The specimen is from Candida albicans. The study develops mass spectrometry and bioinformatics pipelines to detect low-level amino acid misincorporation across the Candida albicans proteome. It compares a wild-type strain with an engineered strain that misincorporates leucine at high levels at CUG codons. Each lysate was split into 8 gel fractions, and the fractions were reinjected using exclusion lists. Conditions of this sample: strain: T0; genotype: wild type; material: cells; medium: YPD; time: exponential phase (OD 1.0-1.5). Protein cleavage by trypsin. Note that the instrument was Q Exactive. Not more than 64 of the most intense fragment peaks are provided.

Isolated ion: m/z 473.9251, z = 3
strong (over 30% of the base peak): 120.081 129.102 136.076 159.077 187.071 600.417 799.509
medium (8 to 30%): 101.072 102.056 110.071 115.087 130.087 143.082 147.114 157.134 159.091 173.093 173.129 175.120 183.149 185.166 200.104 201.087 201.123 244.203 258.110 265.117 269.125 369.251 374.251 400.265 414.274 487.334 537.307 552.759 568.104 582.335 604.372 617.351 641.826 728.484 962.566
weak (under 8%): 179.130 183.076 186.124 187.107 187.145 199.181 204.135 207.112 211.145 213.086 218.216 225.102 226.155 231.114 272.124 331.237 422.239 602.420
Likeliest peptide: DAAAEYAQLLAKR (99%)
Molecular formula: C62H102N18O20; Monoisotopic mass: 1418.7518 Da; Intensity explained: 43%; Backbone bonds with an ion: 9 of 12; Measured neutral mass: 1418.753 Da
Labelled peaks: 175.120 y1, 374.251 y3, 487.334 y4, 600.417 y5, 728.484 y6, 799.509 y7, 400.265 y7++, 962.566 y8, 617.351 y11++, 187.071 b2, 258.110 b3, 537.307 y9-H2O++, 159.077 a2, 272.124 internal AAE, 101.072 imm Q, 102.056 imm E, 136.076 imm Y